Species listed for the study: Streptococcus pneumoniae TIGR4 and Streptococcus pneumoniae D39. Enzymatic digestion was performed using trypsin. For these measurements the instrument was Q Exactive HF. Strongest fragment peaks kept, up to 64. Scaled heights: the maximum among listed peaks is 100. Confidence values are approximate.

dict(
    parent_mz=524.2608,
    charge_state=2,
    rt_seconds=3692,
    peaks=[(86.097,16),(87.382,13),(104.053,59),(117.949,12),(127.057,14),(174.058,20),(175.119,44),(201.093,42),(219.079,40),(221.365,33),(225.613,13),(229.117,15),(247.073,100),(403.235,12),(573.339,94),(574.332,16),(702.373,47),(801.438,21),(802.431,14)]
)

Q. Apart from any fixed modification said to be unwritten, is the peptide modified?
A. No modifications to list.

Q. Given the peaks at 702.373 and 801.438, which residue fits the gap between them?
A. The spacing of 99.065 matches valine (V), whose residue mass is 99.068.

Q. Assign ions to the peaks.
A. y1 = 175.119, y3 = 403.235, y5 = 573.339, y6 = 702.373, y7 = 801.438, b2 = 247.073, a2 = 219.079, VE internal = 229.117, imm. L/I = 86.097, imm. M = 104.053

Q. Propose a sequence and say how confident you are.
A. MDVEGLVER
Posterior probability: 0.99

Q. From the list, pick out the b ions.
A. b2.

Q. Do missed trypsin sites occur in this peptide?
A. None present.

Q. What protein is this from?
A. Probable tRNA sulfurtransferase (thiI, Q04L36, Streptococcus pneumoniae), residues 369 to 377.

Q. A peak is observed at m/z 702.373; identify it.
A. The peak at m/z 702.373 is assigned to y6, which represents the last 6 residues (EGLVER), charge 1+.